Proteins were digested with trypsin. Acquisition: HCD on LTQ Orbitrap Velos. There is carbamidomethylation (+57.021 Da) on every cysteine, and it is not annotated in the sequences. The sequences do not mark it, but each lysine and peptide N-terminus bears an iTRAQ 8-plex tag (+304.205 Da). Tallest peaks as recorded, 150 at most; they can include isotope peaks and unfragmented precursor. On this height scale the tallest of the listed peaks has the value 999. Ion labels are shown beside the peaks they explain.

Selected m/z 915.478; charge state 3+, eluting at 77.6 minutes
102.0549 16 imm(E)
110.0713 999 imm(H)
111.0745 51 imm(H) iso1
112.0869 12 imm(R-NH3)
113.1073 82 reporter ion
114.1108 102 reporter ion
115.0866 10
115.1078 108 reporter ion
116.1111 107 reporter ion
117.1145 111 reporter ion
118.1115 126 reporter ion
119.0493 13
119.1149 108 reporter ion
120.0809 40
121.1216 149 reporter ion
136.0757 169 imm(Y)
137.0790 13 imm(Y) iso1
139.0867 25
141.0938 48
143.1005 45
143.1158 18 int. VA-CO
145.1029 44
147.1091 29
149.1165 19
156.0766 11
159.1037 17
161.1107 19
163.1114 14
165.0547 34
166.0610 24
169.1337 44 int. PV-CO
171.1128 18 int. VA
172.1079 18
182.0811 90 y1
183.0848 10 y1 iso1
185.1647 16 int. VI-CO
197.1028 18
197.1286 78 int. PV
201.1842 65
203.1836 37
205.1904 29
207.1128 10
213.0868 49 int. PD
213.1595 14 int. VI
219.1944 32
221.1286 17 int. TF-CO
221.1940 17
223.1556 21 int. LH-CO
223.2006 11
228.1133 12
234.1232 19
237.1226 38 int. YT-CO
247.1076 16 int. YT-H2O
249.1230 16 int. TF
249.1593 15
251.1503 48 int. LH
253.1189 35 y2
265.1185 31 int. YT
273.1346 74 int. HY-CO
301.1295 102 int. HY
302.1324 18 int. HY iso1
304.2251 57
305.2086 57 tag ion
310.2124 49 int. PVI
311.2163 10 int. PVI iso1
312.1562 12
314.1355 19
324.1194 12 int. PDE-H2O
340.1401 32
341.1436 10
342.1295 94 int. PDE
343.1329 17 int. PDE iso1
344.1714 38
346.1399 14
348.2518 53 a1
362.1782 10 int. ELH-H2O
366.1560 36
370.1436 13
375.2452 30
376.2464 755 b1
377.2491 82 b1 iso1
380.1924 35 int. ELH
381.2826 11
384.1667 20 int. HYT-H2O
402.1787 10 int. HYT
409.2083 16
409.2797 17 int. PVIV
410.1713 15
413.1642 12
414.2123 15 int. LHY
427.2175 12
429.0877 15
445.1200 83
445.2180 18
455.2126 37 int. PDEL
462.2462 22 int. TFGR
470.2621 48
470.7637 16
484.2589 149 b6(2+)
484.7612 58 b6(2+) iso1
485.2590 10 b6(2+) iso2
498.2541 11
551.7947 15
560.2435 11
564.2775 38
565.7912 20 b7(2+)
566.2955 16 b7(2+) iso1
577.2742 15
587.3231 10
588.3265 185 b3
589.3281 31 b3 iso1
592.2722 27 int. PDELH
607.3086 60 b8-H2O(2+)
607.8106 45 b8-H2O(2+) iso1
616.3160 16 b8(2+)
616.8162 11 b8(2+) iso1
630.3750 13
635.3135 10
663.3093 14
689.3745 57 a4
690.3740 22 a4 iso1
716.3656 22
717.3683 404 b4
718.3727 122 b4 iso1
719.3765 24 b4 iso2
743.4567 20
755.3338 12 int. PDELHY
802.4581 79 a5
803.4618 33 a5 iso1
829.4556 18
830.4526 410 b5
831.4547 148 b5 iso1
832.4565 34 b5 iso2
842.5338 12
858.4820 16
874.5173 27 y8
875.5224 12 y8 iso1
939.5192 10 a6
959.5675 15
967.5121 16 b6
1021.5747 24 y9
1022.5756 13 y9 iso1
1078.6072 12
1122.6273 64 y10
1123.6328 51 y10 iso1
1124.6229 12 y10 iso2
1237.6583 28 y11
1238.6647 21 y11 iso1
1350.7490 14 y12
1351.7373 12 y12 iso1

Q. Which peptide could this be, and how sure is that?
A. APDELHYTYLDTFGRPVIVAY
Conf.: almost certain

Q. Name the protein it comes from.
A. Dolichyl-diphosphooligosaccharide--protein glycosyltransferase subunit 1 (Rpn1, P07153, Rattus norvegicus), residues 390 to 410.